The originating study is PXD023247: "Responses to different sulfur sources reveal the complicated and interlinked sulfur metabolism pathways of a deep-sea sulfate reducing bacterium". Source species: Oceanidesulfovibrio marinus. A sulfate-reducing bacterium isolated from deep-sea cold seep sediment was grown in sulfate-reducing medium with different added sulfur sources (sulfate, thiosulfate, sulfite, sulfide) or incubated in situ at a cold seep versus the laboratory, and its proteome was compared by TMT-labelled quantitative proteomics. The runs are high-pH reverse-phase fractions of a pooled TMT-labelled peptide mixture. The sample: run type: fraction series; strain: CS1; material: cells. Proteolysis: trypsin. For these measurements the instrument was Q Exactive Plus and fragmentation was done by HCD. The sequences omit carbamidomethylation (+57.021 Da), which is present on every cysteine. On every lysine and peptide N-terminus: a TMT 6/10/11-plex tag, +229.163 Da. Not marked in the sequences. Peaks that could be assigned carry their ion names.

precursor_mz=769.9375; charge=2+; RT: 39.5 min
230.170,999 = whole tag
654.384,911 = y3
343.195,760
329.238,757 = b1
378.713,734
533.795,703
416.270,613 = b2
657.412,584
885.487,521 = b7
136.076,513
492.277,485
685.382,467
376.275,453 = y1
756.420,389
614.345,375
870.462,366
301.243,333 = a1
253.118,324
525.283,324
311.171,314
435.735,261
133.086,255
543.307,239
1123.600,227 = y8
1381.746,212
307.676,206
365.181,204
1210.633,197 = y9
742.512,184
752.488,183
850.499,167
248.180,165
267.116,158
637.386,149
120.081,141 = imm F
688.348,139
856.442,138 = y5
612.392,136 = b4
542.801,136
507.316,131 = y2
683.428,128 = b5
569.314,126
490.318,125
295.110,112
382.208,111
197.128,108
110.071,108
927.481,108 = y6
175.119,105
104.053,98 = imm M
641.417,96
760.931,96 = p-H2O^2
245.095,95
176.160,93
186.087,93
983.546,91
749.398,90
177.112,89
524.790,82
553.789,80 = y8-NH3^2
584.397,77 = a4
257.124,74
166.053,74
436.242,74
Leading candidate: VSPVASN[Deamidated]FMK
Est. probability: 99%
Competing matches: nothing close
Modified residues: deamidation on N7
Formula: C64[13C]8H117N13[15N]2O19S
Protein: ATP synthase subunit delta (atpH, A0ABX6NIG0)
Observed mass: 1537.860 Da